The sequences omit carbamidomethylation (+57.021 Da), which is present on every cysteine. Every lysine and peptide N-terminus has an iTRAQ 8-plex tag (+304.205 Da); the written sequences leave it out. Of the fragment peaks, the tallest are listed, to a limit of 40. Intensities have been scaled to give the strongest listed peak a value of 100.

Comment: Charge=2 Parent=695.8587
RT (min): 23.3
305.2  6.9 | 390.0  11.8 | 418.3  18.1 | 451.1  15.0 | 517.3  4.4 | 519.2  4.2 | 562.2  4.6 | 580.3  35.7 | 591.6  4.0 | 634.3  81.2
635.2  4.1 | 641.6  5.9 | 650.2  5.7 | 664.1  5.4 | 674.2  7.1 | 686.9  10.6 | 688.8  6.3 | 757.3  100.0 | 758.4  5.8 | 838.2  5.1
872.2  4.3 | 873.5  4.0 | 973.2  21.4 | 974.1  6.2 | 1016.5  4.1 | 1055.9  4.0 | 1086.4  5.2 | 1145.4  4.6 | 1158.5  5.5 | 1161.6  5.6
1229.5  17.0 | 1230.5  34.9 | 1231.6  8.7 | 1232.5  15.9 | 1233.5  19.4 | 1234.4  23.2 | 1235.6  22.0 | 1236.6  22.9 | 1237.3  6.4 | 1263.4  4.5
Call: ITDFGFCAR
Match confidence: 0.99
Chemical formula: C55[13C]7H95N16[15N]O17S; Theoretical neutral mass: 1389.7018 Da; Share of listed intensity explained: 45%; Protein's organism: Saccharomyces cerevisiae; Measured neutral mass: 1389.703 Da
Peak identities: 418.3: b1; 519.2: b2; 634.3: b3; 635.2: b3 iso1; 686.9: precursor-H2O++; 757.3: y6; 758.4: y6 iso1; 872.2: y7; 973.2: y8; 974.1: y8 iso1; 1145.4: b7

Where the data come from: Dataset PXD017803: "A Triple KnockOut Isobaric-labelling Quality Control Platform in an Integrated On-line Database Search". The sample was taken from Saccharomyces cerevisiae. Proteins were cut into peptides with trypsin. For these spectra the fragmentation method was CID. Fragment tolerance: 0.5 m/z.